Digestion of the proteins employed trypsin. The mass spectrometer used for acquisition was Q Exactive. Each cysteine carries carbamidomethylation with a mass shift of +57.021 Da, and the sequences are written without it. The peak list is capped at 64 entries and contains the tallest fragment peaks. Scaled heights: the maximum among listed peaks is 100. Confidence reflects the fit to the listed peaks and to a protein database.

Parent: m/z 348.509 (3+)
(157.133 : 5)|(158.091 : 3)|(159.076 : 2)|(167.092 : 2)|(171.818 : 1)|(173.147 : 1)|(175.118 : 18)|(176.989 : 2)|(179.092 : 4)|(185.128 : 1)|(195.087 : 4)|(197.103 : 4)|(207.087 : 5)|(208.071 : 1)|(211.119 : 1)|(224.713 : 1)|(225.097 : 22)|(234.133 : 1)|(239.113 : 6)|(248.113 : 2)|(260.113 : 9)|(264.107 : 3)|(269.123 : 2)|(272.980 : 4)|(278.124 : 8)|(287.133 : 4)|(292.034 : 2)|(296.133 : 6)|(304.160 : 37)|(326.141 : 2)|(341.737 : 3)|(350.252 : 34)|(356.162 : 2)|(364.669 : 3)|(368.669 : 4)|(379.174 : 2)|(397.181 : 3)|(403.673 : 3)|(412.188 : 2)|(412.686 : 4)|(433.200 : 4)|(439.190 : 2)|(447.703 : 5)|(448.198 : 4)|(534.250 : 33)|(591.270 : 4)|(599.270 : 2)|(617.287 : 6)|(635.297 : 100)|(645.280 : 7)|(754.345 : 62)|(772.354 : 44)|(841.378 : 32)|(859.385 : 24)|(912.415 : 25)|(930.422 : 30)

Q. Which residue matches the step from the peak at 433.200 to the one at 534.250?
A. The observed gap, 101.050, agrees with the residue mass of threonine (T), 101.048.

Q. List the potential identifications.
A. IASHTTEER
Confidence: 99%

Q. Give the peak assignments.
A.
mz,ion
157.13,a2
158.09,y1-NH3
159.08,internal-AS
175.12,y1
185.13,b2
197.10,internal-SH-CO
207.09,internal-SH-H2O
211.12,internal-HT-CO
225.10,internal-SH
239.11,internal-HT
278.12,internal-ASH-H2O
287.13,y2-NH3
296.13,internal-ASH
304.16,y2
397.18,internal-ASHT
433.20,y3
534.25,y4
617.29,y5-H2O
635.30,y5
754.35,y6-H2O
772.35,y6
841.38,y7-H2O
859.39,y7
912.42,y8-H2O
930.42,y8

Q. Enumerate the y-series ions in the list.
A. y1, y2, y3, y4, y5, y6, y7 and y8.

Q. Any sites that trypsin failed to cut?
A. No site was missed.